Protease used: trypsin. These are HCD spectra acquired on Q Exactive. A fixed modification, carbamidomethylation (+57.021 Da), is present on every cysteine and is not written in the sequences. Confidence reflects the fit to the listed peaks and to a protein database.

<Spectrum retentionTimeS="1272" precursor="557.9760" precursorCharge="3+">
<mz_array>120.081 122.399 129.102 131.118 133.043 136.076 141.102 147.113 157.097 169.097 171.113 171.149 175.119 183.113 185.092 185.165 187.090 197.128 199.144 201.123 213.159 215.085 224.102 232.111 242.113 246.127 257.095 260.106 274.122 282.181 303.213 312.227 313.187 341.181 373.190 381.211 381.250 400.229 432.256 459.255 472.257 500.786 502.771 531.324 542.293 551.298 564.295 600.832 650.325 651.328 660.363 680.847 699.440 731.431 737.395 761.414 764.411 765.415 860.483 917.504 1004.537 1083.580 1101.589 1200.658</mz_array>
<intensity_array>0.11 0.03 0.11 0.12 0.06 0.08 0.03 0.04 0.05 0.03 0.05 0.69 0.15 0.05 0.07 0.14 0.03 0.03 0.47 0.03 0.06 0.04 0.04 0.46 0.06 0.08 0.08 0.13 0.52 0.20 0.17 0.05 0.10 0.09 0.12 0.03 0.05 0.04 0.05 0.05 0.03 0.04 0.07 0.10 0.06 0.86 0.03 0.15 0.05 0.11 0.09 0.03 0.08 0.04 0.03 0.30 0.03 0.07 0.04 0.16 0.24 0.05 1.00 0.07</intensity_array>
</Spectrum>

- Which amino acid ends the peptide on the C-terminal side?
  The residue is arginine (R).

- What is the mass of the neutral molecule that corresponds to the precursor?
  With 1.00728 as the proton mass, (m/z − 1.00728) × 3 = 1670.906 Da.

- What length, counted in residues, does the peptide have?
  15 residues.

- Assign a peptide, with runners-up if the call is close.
  1) VVICVPSGVTEVEKR (highly likely)
2) IVVCVPSGVTEVEKR (less likely)

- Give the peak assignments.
  175.12,y1+
303.21,y2+
432.26,y3+
531.32,y4+
660.36,y5+
761.41,y6+
381.21,y6++
860.48,y7+
917.50,y8+
459.26,y8++
1004.54,y9+
502.77,y9++
1101.59,y10+
551.30,y10++
1200.66,y11+
600.83,y11++
680.85,y12++
737.40,y13++
199.14,b2+
312.23,b3+
472.26,b4+
1083.58,y10-H2O+
542.29,y10-H2O++
171.15,a2+
129.10,int GV-CO
157.10,int GV
183.11,int VT-H2O
185.09,int PS
185.17,int VI-CO
197.13,int VP
201.12,int VT
213.16,int VI
224.10,int PSG-H2O
232.11,int CV-CO
242.11,int PSG
246.13,int IC-CO
260.11,int CV
274.12,int IC
341.18,int VPSG
373.19,int VIC
133.04,C(cam) immonium

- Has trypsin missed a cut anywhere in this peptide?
  1, after K14.

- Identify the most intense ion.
  You are looking at y10+ at m/z 1101.589, which corresponds to the last 10 residues (PSGVTEVEKR), charge 1+.

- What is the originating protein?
  Cell shape-determining protein MreB (mreB, A0A1H3BUZ1, Tepidimicrobium xylanilyticum), residues 103 to 117 (not unique: other genes encoding it, 1).

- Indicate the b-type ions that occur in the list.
  b2, b3 and b4.